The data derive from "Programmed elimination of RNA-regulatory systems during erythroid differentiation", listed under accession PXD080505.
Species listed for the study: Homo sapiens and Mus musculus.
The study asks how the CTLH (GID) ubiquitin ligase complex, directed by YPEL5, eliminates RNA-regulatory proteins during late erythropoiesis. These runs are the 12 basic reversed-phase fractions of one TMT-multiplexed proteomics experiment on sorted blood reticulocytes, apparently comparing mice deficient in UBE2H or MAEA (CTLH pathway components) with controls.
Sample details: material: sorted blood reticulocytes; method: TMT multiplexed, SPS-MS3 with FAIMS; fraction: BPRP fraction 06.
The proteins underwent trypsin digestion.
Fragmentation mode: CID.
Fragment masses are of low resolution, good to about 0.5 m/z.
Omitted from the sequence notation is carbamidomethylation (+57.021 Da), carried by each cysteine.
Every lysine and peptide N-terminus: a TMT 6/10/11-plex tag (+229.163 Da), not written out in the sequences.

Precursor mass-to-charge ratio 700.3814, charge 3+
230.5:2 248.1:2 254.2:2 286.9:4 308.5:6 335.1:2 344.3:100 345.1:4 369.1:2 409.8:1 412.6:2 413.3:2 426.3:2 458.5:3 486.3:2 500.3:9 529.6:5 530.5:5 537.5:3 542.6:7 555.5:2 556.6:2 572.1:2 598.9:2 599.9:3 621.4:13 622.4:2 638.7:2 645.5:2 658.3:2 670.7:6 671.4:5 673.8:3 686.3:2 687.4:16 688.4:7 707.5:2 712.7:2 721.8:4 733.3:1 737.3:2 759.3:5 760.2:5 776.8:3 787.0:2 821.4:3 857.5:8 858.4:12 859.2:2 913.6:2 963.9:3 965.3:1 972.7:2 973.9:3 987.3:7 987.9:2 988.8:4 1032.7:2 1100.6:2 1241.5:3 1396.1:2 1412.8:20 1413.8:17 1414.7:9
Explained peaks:
458.5: y4
759.3: y7 +TEA
858.4: y8 +V
1100.6: y10 +LE
1412.8: y14
286.9: b3^2 +REG
687.4: b4 +D
344.3: b4^2
500.3: b8^2
1241.5: b10 +LE
621.4: b10^2
821.4: b14^2
913.6: b16^2 +AL
688.4: b4 iso1
859.2: y8 iso1
1413.8: y14 iso1
What it could be:
- REGDPGGTLEVTEAALVR, secure, 99%
Modifications: only the fixed ones; Theoretical neutral mass: 2098.1221 Da; Matched intensity: 60%; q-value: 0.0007; From protein: Gamma-tubulin complex component 3 (Tubgcp3, P58854); Location: 233-250; Taxon: Mus musculus